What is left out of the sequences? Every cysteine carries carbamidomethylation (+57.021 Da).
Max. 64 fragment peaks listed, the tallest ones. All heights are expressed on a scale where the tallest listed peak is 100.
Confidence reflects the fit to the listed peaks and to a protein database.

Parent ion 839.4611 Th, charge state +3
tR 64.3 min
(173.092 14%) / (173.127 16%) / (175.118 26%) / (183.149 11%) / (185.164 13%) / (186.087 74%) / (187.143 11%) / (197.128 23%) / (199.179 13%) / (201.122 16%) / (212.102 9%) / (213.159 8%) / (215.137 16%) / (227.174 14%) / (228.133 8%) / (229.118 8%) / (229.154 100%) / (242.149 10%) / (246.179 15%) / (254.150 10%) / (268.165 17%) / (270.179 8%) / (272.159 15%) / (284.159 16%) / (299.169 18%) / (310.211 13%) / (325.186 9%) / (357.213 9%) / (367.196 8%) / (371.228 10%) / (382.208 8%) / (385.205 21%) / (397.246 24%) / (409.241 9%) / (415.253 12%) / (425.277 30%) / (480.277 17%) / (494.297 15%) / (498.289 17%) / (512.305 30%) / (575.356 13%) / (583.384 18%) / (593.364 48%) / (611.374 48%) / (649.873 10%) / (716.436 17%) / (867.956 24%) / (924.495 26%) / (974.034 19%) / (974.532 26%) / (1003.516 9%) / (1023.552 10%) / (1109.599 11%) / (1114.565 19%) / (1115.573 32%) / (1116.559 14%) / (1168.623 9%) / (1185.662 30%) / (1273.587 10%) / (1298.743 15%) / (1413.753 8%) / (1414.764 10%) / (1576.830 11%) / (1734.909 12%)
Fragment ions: 246.179 -> y2 +VK | 409.241 -> y3 +Y | 716.436 -> y6 +PPL | 1185.662 -> y10 | 1298.743 -> y11 +L | 649.873 -> y11(2+) | 1413.753 -> y12 +D | 1576.830 -> y13 +Y | 1734.909 -> y15 +SA | 867.956 -> y15(2+) | 924.495 -> y16(2+) +L | 974.034 -> y17(2+) +V | 1023.552 -> y18(2+) +V | 1109.599 -> y20(2+) +TA | 186.087 -> b2 +GQ | 299.169 -> b3 +L | 229.154 -> y2-17 | 1168.623 -> y10-17 | 382.208 -> b4-18 | 254.150 -> int. TAV-18 | 270.179 -> int. AVV | 272.159 -> int. TAV | 371.228 -> int. TAVV | 974.532 -> y17(2+) M+1 | 1414.764 -> y12 M+1
Hits:
#1 GQLTAVVLSAYDLPSREPPLYVK, probability 0.99
Chemical formula: C116H186N28O34; Calculated mass: 2515.3686 Da; Precursor mass error: -2.8 ppm; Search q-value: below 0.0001; Taxon: Phaeodactylum tricornutum

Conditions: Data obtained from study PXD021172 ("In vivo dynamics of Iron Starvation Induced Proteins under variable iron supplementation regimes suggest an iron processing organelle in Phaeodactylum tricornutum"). Source organism: Phaeodactylum tricornutum. Recorded for this sample: material: cells. The protein sample was treated with trypsin for digestion. Mass spectrometer used: Q Exactive Plus.